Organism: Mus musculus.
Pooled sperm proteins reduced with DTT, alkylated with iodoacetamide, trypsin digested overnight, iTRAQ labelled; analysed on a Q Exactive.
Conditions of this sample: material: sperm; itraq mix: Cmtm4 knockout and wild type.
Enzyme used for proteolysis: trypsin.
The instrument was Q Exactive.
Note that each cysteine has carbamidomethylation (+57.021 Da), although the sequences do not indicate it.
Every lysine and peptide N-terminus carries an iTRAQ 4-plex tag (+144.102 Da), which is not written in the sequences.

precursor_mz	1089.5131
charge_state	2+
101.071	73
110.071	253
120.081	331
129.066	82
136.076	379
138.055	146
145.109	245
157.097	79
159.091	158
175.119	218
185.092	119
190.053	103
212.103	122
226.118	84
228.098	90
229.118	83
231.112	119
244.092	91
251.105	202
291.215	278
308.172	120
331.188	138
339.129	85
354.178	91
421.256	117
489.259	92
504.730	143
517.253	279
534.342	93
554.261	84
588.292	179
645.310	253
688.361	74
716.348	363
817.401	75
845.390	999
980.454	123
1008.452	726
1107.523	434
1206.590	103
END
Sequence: WGEAGAEYVVESTGVFTTM, 0.99
Chemical formula: C95[13C]3H144N21[15N]O32S | Theoretical neutral mass: 2177.0109 Da | Peptide ends: one end was not made by the enzyme
Ions assigned:
y(2) 251.11
b(1) 331.19
b(3) 517.25
b(4) 588.29
b(5) 645.31
b(6) 716.35
b(7) 845.39
b(8) 1008.45
b(9) 1107.52
b(10) 1206.59
a(3) 489.26
a(7) 817.40
a(8) 980.45
int AG-CO 101.07
int AG 129.07
int GV 157.10
int VE 229.12
immonium F 120.08
immonium Y 136.08
immonium W 159.09
intact tag 145.11